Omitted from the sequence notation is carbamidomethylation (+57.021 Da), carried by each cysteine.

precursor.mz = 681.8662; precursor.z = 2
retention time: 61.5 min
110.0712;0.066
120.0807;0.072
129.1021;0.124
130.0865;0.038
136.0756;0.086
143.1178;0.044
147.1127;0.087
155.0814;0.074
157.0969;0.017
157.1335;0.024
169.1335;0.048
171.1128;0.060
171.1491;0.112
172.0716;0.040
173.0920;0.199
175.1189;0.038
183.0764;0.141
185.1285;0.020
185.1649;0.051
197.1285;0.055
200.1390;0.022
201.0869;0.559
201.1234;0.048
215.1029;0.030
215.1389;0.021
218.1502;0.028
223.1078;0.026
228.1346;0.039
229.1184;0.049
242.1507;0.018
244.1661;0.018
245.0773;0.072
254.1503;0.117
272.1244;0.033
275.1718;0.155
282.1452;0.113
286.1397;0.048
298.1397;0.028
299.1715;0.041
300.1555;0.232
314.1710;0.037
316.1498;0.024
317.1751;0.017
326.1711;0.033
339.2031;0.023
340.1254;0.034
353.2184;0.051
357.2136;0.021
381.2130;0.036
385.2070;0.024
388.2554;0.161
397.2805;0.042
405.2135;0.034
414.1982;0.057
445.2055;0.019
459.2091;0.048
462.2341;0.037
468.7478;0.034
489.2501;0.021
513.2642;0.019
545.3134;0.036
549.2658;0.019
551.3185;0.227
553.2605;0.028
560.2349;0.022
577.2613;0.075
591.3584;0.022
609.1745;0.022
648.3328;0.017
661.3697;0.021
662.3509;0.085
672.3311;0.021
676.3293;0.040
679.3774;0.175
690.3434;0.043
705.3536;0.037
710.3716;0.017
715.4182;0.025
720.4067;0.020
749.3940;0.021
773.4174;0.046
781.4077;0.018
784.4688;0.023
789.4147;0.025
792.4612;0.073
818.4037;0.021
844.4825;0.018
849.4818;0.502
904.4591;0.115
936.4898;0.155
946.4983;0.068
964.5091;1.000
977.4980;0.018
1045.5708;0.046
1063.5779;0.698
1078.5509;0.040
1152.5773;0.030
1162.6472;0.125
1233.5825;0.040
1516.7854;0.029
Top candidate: EAVVDGLQYLGAK, near certain, 99%
Modified residues: none
Calculated monoisotopic mass: 1361.7191 Da
Precursor mass error: -0.9 ppm
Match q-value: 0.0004
Neutral mass: 1361.718 Da
Stretches of unproven order: E1-A2
Peaks accounted for:
- y1 +K, 147.11
- y2 +A, 218.15
- y3 +G, 275.17
- y4 +L, 388.26
- y5 +Y, 551.32
- y6 +Q, 679.38
- y7 +L, 792.46
- y8 +G, 849.48
- y9 +D, 964.51
- y10 +V, 1063.58
- y11 +V, 1162.65
- b2 +EA, 201.09
- b3 +V, 300.16
- y1-H2O, 129.10
- y1-NH3, 130.09
- y2-H2O, 200.14
- y2-NH3, 201.12
- y6-NH3, 662.35
- y9-H2O, 946.50
- y10-H2O, 1045.57
- b2-H2O, 183.08
- b3-H2O, 282.15
- b4-H2O, 381.21
- b6-H2O, 553.26
- a2, 173.09
- int AV-CO, 143.12
- int AV, 171.11
- int VD, 215.10
- int LQ, 242.15
- int VDG, 272.12
- int DGL, 286.14
- int GLQ, 299.17
- int VVD, 314.17
- int AVVD, 385.21
- int LQY, 405.21
- int DGLQ, 414.20
- int GLQY, 462.23
- imm(Y), 136.08

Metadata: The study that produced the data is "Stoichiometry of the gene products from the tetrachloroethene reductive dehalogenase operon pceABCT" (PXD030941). Proteolytic enzyme: trypsin. The instrument was Orbitrap Exploris 480.